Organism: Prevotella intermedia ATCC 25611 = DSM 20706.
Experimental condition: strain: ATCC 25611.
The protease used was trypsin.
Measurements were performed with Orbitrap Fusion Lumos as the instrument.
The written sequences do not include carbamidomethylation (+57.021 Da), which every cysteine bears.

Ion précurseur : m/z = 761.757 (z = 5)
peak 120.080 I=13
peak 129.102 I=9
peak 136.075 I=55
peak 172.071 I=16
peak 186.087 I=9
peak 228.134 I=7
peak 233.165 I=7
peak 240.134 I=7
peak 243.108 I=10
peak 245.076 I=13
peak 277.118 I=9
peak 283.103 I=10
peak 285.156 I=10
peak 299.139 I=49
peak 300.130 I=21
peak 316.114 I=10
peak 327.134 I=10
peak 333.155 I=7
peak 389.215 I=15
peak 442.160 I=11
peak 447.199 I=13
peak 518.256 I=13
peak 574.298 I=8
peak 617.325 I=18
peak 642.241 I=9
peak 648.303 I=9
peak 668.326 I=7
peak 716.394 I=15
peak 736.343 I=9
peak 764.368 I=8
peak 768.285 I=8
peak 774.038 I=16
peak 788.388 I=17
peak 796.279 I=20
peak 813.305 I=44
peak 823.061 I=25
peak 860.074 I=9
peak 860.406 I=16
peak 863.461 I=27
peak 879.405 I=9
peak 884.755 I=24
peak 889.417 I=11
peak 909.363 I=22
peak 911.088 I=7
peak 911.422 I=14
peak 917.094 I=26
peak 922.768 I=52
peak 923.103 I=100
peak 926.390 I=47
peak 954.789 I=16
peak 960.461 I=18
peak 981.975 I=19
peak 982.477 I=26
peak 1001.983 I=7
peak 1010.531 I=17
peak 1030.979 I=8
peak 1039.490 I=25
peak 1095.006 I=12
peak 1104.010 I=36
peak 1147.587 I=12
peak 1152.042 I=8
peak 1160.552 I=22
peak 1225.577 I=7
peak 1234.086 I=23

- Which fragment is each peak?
  immonium F	120.080
y1-H2O	129.102
immonium Y	136.075
GN internal	172.071
GQ internal	186.087
NL internal	228.134
NQ internal	243.108
DE internal	245.076
GNL internal	285.156
a2	299.139
NGQ internal	300.130
DEA internal	316.114
b2	327.134
GQF internal	333.155
y3	389.215
b3	442.160
NGQF internal	447.199
y4	518.256
y9++	574.298
y5	617.325
b5	642.241
y6	716.394
y18+++	736.343
y19+++	774.038
y12++	788.388
b7-NH3	796.279
b7	813.305
y20+++	823.061
y7	863.461
y22+++	884.755
y14++	889.417
b8-NH3	909.363
y23+++	922.768
y23+++ isotope	923.103
b8	926.390
y24+++	960.461
y16++	981.975
y16++ isotope	982.477
y8	1010.531
y17-NH3++	1030.979
y18-H2O++	1095.006
y18++	1104.010
y9	1147.587
y19-NH3++	1152.042
y19++	1160.552
y20-NH3++	1225.577
y20++	1234.086

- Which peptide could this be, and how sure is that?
  YYDEAGNLINGQFIEN(deam)GKSDHYQHFFVVENQK - very likely

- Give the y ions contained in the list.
  y3, y4, y5, y6, y7, y8, y9, y12, y14, y16, y18, y19, y20, y22, y23 and y24.